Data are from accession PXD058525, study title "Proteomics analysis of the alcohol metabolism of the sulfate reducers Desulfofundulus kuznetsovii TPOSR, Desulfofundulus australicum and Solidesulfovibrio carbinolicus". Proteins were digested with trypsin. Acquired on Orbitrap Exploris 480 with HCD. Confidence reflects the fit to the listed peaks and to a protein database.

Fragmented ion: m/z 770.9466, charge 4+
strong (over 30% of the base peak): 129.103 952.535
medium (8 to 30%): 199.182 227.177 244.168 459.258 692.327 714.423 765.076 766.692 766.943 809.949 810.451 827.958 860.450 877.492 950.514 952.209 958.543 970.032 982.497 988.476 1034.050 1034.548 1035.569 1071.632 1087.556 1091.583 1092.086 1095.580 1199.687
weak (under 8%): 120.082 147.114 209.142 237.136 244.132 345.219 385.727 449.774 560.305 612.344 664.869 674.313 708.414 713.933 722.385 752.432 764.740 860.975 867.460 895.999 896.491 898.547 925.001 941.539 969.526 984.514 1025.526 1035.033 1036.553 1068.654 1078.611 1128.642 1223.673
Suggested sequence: LIAFLRDELGAKVDETAGIGIKPITPAGSK (0.99)
Modified residues: none; Chemical formula: C139H234N36O42; Error: +9.5 ppm; Intensity explained: 48%; Cleavages seen: 15 of 29; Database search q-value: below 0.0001; Residues whose order the peaks leave open: A3-E8, D14-G18, P23-I24, P26-S29
Peaks accounted for:
ion	m/z
imm. F	120.082
y1-H2O	129.103
y1	147.114
a2	199.182
b2	227.177
y8^2	385.727
y9^2	449.774
y5	459.258
y6	560.305
y22^3	708.414
b13^2	713.933
y8-H2O	752.432
parent-NH3^4	766.692
parent-NH3^4+i	766.943
y17^2	827.958
y18^2	877.492
y9	898.547
y19^2	941.539
b18^2	950.514
y28^3	952.209
b8	958.543
b20^2	1035.569
y11	1068.654
b9	1071.632
b10	1128.642
b11	1199.687